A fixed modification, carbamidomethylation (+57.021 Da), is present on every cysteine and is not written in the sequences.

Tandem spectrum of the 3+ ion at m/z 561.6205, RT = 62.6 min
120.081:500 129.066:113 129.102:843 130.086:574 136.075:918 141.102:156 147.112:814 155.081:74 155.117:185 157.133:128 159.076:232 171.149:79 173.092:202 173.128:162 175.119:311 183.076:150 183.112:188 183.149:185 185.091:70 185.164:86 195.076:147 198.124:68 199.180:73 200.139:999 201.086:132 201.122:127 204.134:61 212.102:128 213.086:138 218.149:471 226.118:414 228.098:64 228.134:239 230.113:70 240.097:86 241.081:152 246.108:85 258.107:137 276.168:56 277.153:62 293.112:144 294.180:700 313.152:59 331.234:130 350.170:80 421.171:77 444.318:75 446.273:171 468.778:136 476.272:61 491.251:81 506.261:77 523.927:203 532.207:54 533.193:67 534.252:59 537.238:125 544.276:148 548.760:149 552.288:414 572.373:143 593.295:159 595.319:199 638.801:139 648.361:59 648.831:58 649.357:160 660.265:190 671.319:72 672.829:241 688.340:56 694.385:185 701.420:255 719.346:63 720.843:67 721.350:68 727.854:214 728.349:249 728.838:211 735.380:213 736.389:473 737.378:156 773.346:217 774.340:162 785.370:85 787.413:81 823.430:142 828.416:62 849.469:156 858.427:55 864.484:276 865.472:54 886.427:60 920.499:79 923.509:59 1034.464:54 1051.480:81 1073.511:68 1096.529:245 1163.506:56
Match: LPQSALNTHQSPDFK
Probability correct: 0.99
PTMs: none | Elemental formula: C74H115N21O24 | Calculated mass: 1681.8424 Da | Precursor mass error: -1.6 ppm | Intensity explained: 27% | Backbone bonds with an ion: 8 of 14 | Protein: Mitogen-activated protein kinase kinase kinase 20 (Map3k20, Q9ESL4) | Order taken from the database: P2-Q3, S4-L6, N7-H9, P12-D13
Identified fragments: 120.081 [imm F]; 129.102 [y1-H2O]; 130.086 [y1-NH3]; 147.112 [y1]; 183.149 [a2]; 277.153 [y2-NH3]; 294.180 [y2]; 313.152 [int(PQS)]; 506.261 [y4]; 523.927 [y14+++]; 593.295 [y5]; 672.829 [y12++]; 721.350 [y6]; 727.854 [y13-H2O++]; 728.349 [y13-NH3++]; 1073.511 [y9]
Another precursor seems to contribute: QEYEQLIAK, 2+, precursor 561.30. Ions: 218.149 [y2]; 258.107 [b2]; 331.234 [y3]; 421.171 [b3]; 444.318 [y4]; 572.373 [y5]; 701.420 [y6]; 864.484 [y7]

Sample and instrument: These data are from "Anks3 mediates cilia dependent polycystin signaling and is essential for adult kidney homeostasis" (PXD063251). The sample was prepared from Mus musculus. Experimental condition: strain: Pkd1 flox/flox; Pax8rtTA; TetOCre; material: primary kidney cell culture; extract: anti-Anks3 immunoprecipitate, 75 kDa gel band. Proteins were digested with trypsin. Instrument = Q Exactive Plus.